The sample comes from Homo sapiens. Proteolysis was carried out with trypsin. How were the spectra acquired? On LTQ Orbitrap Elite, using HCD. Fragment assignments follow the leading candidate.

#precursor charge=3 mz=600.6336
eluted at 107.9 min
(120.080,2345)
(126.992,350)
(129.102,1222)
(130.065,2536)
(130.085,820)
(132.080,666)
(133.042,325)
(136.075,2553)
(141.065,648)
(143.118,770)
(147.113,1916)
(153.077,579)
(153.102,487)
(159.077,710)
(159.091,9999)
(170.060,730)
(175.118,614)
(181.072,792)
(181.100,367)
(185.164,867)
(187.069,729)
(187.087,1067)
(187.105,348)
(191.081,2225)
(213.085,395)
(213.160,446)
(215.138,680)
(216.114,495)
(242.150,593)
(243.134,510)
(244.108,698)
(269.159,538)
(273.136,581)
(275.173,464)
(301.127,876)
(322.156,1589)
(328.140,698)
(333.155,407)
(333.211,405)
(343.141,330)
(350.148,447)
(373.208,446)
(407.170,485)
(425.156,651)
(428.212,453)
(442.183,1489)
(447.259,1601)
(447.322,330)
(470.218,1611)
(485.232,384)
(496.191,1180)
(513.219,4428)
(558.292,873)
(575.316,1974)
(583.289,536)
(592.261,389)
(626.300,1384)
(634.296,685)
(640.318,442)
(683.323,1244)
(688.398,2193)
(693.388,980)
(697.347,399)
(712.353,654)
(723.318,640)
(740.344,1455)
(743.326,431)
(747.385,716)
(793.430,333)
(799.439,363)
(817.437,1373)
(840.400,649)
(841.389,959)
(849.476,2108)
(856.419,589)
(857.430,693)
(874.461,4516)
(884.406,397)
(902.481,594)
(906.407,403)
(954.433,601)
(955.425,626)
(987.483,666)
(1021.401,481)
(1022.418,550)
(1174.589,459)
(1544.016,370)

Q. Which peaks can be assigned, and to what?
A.
y1 +K	147.11
y3 +SV	333.21
y4 +N	447.26
y5 +Q	575.32
y6 +L	688.40
y7 +E	817.44
y8 +G	874.46
y11 +GGW	1174.59
b1 +(+43.01)-H	181.07
b2 +F	328.14
b3 +N	442.18
b4 +A	513.22
b5 +L	626.30
b6 +G	683.32
b7 +G	740.34
y1-H2O	129.10
y1-NH3	130.09
y5-NH3	558.29
y7-H2O	799.44
y8-NH3	857.43
b3-NH3	425.16
b3-NH3^2	213.09
b4-NH3	496.19
b7-NH3	723.32
a1	153.08
a7	712.35
internal-GE-CO	159.08
internal-GE	187.07
internal-SV	187.11
internal-EL-CO	215.14
internal-GW-CO	216.11
internal-LQ	242.15
internal-EL	243.13
internal-GW	244.11
internal-GGW	301.13
internal-FNA	333.16
internal-GELQ	428.21
internal-ELQN	485.23
imm(F)	120.08
imm(W)	159.09

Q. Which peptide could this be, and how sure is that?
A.
- (+43.01)-HFNALGGWGELQNSVK [good]

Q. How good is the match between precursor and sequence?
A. The calculated m/z equals 600.6323; accordingly, the error equals +2.2 ppm.

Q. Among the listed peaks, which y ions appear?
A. y1, y3, y4, y5, y6, y7, y8 and y11.

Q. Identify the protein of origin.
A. Leukotriene A-4 hydrolase (LTA4H, P09960), residues 340 to 355.